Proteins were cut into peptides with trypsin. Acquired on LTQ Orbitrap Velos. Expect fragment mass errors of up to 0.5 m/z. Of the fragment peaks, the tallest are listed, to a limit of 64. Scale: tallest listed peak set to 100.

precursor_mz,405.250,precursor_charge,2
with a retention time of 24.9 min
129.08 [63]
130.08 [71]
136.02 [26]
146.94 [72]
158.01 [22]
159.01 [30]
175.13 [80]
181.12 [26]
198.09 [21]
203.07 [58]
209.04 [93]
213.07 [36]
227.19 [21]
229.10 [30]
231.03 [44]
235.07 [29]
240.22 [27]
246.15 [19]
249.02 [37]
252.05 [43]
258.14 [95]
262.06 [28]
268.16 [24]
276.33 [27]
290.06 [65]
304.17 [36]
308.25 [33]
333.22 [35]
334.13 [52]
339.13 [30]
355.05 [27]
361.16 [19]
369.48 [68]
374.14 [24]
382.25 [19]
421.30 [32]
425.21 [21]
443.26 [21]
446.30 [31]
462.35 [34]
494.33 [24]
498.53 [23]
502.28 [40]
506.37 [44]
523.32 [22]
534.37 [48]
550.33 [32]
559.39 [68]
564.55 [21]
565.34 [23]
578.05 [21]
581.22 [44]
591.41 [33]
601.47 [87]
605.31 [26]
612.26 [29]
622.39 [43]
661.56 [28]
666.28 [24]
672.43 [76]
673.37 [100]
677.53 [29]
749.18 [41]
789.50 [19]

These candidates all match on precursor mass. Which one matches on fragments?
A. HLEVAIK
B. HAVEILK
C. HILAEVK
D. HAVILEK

Answer: D

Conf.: high, 99%
Annotation: y4 502.28, y5 +V 601.47, y6 +A 672.43, b2 +HA 209.04, b3 +V 308.25, b4 +I 421.30, b5 +L 534.37, y1-H2O 129.08, a2 181.12